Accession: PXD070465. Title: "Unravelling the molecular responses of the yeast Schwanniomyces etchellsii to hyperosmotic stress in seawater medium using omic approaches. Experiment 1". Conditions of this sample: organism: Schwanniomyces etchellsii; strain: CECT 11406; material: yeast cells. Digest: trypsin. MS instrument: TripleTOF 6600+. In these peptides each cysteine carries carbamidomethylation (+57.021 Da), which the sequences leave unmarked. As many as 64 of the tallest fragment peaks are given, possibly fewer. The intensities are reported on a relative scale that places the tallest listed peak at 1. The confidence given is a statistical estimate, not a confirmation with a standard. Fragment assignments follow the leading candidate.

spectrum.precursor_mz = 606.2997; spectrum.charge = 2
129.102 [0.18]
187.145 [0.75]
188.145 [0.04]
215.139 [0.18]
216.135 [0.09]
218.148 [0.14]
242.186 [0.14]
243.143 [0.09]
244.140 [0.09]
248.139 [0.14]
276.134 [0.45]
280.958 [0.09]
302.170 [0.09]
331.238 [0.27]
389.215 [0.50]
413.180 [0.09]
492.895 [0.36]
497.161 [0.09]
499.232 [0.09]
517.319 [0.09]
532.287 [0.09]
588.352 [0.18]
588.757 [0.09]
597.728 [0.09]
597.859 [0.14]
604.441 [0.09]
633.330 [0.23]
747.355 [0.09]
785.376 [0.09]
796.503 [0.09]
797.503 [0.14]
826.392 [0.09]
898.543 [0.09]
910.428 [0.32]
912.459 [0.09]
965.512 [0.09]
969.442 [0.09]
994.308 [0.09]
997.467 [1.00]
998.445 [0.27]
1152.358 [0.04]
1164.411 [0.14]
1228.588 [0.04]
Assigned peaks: y5 at 633.330 | y6 at 747.355 | y7 at 910.428 | y8 at 997.467 | y8(2+) at 499.232 | b2 at 215.139 | b3 at 302.170 | a2 at 187.145
Sequence: TISYNTDEIR [highly likely]
Mods: none | Elemental formula: C51H82N14O20 | Precursor mass error: +1.5 ppm | Explained intensity: 36% | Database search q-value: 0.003 | Measured neutral mass: 1210.585 Da | Order not shown by the fragments: T1-I2, T6-R10